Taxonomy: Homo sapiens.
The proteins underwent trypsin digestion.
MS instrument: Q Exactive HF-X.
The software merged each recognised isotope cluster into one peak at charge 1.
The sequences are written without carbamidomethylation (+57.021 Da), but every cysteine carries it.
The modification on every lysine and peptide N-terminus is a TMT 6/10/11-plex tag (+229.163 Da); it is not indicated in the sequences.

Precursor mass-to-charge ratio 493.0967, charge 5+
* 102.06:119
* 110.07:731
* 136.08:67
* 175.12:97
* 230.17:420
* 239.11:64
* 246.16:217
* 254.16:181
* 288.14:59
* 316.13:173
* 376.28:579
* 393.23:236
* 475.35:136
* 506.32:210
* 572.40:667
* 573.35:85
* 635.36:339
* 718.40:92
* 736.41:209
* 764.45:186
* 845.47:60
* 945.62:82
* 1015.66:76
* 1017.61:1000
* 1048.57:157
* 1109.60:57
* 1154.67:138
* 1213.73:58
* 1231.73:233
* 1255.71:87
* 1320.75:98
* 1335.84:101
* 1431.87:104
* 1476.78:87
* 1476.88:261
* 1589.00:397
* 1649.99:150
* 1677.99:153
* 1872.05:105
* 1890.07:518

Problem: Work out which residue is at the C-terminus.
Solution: K, lysine.

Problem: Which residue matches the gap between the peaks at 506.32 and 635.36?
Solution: Between the peaks lies a gap of 129.04, matching glutamate (E), for which the residue mass is 129.04.

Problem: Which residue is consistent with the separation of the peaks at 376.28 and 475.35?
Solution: For a gap of 99.07, the match is valine (V), with residue mass 99.07.

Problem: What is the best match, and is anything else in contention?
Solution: YLETHPRPPKPDPVK
How sure: 99%

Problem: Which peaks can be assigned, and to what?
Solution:
ion	m/z
y1	376.28
y2	475.35
y3	572.40
y8	1335.84
y10	1589.00
b1	393.23
b2	506.32
b3	635.36
b4	736.41
b10	1677.99
b12	1890.07
b4-H2O	718.40
b7-NH3	1109.60
b12-H2O	1872.05
a10	1649.99
int. TH	239.11
int. PR	254.16
int. PPKPD	764.45
immonium E	102.06
immonium H	110.07
immonium Y	136.08
intact tag	230.17

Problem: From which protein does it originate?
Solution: Metastasis-associated protein MTA1 (MTA1, Q13330), residues 540 to 554.